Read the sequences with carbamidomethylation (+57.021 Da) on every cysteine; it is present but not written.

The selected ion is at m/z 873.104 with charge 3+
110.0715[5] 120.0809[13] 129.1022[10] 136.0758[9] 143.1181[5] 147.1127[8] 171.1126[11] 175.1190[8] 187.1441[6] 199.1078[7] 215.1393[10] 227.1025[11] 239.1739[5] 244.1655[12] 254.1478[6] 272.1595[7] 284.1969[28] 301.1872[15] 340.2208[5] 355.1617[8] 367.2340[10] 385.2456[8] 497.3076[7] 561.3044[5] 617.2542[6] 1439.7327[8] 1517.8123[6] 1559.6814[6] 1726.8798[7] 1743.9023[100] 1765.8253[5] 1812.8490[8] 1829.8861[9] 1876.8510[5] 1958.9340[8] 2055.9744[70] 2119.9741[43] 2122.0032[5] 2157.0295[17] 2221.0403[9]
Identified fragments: {"y1+": 147.1127, "y2+": 244.1655, "y3+": 301.1872, "y5+": 561.3044, "y14+": 1765.8253, "y17+": 2119.9741, "y18+": 2221.0403, "b2+": 171.1126, "b3+": 284.1969, "y1-H2O+": 129.1022, "y5-CH4SO+": 497.3076, "y12-CH4SO+": 1439.7327, "y15-CH4SO+": 1829.8861, "y15-NH3+": 1876.8510, "y16-CH4SO+": 1958.9340, "y17-CH4SO+": 2055.9744, "y18-CH4SO+": 2157.0295, "a2+": 143.1181, "internal PEQ": 355.1617, "internal GILT": 385.2456, "internal PEQFD": 617.2542, "imm. F": 120.0809}
Potential peptides:
  LGILTPEQFDQW[+31.9898]VRPEDM[+15.9949]LGPK (0.35)
Neutral mass: 2616.290 Da

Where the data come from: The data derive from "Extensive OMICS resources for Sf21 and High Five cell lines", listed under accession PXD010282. Species listed for the study: Spodoptera frugiperda and Trichoplusia ni. Conditions of this sample: strain: Sf21; material: cells; extract: tryptic peptides, high pH reversed-phase prefractionated; method: MaxQuant Andromeda peak list, HCD FTMS. The peptides come from proteins digested with trypsin. Charge deconvolution was applied to those fragments whose charge was readable.